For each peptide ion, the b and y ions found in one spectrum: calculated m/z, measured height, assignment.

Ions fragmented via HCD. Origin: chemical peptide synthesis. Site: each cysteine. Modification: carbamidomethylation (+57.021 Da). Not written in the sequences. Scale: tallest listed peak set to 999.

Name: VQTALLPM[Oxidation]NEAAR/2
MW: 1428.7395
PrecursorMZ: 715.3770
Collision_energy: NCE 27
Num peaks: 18
175.119 30 y1
228.134 250 b2
317.193 20 y3
329.182 100 b3
400.219 60 b4
402.687 50 y7^2
459.229 20 y8^2
513.303 130 b5
560.279 10 y5
601.814 10 y11^2
626.387 60 b6
665.843 20 y12^2
707.314 20 y6
804.367 999 y7
917.451 330 y8
1030.535 210 y9
1101.572 150 y10
1202.620 360 y11

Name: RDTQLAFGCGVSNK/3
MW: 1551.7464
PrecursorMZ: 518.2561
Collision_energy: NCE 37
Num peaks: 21
147.113 110 y1
251.124 70 b4^2
261.156 120 y2
272.135 30 b2
307.666 50 b5^2
332.658 30 y6^2
343.185 10 b6^2
348.188 340 y3
373.183 60 b3
434.703 20 y8^2
447.256 50 y4
501.242 999 b4
504.278 250 y5
614.326 689 b5
664.308 160 y6
685.363 619 b6
721.330 420 y7
832.431 50 b7
868.398 310 y8
889.453 40 b8
939.435 90 y9

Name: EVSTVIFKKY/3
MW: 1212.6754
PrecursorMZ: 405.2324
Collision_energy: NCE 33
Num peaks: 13
182.081 320 y1
229.118 60 b2
310.176 999 y2
349.715 190 y5^2
399.250 390 y6^2
438.271 539 y3
449.773 210 y7^2
493.289 380 y8^2
585.340 969 y4
698.424 999 y5
797.492 360 y6
898.540 30 y7
985.572 30 y8

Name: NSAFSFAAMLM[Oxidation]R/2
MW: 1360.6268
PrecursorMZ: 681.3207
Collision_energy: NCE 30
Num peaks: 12
175.119 160 y1
202.082 999 b2
273.119 949 b3
420.188 100 b4
435.238 50 y3
566.279 210 y4
637.316 400 y5
708.353 539 y6
855.422 430 y7
942.454 879 y8
1089.522 509 y9
1160.559 210 y10